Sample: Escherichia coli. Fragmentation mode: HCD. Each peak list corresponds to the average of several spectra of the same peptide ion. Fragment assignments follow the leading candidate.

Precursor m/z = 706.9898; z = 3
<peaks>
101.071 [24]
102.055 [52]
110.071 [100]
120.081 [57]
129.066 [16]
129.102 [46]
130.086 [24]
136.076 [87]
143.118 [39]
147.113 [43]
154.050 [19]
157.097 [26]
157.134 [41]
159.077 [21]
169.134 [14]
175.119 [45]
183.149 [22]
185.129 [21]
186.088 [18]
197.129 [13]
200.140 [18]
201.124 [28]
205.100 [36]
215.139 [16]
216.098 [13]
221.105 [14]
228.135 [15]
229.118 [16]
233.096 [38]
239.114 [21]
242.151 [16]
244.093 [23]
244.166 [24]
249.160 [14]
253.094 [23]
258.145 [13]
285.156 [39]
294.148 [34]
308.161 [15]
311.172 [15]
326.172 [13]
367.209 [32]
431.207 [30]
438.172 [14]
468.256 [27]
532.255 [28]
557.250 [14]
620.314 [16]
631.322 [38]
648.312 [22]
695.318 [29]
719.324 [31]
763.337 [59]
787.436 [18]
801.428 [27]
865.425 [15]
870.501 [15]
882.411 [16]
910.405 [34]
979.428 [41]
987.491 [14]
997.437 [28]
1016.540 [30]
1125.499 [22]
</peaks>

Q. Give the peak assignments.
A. 147.113 [y1 +K]; 294.148 [y2 +M(ox)]; 431.207 [y3 +H]; 532.255 [y4 +T]; 695.318 [y5 +Y]; 865.425 [y7 +GL]; 326.172 [b3 +Q(pyro)TL]; 648.312 [b6 +GQH]; 763.337 [b7 +D]; 910.405 [b8 +F]; 997.437 [b9 +S]; 1125.499 [b11 +AG]; 129.102 [y1-18]; 130.086 [y1-17]; 367.209 [y3-64]; 468.256 [y4-64]; 631.322 [y5-64]; 801.428 [y7-64]; 987.491 [y9-64]; 308.161 [b3-18]; 979.428 [b9-18]; 620.314 [a6]; 882.411 [a8]; 216.098 [SAG internal]; 244.093 [GEG internal]; 438.172 [GQHD internal]; 101.071 [immonium Q]; 102.055 [immonium E]; 110.071 [immonium H]; 120.081 [immonium F]; 136.076 [immonium Y]

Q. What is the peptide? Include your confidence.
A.
  Q(pyro)TLGQHDFSAGEGLYTHM(ox)K, 0.99

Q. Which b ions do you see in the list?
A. b3, b6, b7, b8, b9 and b11.